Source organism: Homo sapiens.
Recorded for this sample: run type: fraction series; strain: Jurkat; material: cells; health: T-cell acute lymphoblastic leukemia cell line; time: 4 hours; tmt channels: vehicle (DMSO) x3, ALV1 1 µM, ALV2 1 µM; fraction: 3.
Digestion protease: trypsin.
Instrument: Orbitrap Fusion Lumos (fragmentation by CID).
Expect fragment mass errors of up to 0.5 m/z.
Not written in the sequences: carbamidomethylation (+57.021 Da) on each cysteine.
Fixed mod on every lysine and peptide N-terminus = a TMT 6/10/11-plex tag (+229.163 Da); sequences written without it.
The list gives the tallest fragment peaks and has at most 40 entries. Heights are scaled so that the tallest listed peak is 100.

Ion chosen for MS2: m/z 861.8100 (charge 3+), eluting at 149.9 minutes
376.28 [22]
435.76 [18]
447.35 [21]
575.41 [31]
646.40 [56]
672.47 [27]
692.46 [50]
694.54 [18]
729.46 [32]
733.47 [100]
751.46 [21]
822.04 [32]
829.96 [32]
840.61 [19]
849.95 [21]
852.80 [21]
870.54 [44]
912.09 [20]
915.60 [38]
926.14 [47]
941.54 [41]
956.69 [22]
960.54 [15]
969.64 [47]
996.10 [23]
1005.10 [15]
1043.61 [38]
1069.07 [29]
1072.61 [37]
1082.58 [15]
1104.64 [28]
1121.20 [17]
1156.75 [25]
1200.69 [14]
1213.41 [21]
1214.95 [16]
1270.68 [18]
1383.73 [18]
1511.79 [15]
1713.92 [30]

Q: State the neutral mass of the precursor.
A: The m/z less the proton mass (1.00728), all multiplied by 3, is 2582.408 Da.

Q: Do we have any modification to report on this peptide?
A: Modifications to report: none.

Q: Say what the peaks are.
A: y1 376.28; y2 447.35; y3 575.41; y4 646.40; y5 733.47; y6 870.54; y6++ 435.76; y7 941.54; y8 1072.61; y9 1200.69; y15++ 956.69; y18++ 1121.20; b4 672.47; b5 729.46; b6 915.60; b7 1043.61; b8 1156.75; b9 1270.68; b10 1383.73; b10++ 692.46; b11 1511.79; b12++ 822.04; b13 1713.92; b14++ 926.14; b15++ 969.64; b16++ 1005.10; b17++ 1069.07; b18++ 1104.64; b15-H2O++ 960.54; b16-H2O++ 996.10

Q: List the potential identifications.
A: {"LETVGWQLNLQMAHSAQAK": 0.99}

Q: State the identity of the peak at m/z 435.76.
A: Identity of m/z 435.76: y6++ - the last 6 residues (HSAQAK), charge 2+.